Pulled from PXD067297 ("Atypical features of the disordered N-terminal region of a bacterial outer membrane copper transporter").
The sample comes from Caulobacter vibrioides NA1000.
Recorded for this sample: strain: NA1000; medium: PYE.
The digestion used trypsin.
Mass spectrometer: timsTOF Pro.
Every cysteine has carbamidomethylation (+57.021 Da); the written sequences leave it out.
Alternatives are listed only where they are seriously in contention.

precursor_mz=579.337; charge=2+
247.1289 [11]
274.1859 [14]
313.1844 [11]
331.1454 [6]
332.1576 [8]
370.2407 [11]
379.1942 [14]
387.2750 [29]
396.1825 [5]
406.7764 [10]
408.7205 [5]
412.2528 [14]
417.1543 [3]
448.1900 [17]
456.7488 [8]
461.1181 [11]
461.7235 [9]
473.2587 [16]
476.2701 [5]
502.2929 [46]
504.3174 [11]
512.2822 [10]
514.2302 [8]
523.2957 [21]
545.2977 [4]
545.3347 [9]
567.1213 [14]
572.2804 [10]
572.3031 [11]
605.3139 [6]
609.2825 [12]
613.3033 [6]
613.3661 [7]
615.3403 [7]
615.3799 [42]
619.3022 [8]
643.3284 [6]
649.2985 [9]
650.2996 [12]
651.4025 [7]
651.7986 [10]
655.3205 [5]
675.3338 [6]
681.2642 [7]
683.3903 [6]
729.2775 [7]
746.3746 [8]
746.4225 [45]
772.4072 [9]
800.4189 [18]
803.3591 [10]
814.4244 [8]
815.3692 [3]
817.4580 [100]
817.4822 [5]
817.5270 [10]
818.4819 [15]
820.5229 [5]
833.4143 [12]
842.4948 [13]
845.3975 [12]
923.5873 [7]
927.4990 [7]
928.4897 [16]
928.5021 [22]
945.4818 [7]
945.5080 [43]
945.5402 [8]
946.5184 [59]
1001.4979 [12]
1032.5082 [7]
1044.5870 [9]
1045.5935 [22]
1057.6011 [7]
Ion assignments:
817.4580 → y7
502.2929 → y4
746.4225 → y6
945.5080 → y8
615.3799 → y5
387.2750 → y3
800.4189 → y7-NH3
928.4897 → y8-NH3
473.2587 → y8²⁺
274.1859 → y2
412.2528 → b4
370.2407 → y3-NH3
1044.5870 → y9
927.4990 → y8-H2O
Candidate: IVQAMLDLVR
Certainty: confident
Elemental formula: C51H92N14O14S
Theoretical neutral mass: 1156.6638 Da
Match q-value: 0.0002
Taxon: Caulobacter vibrioides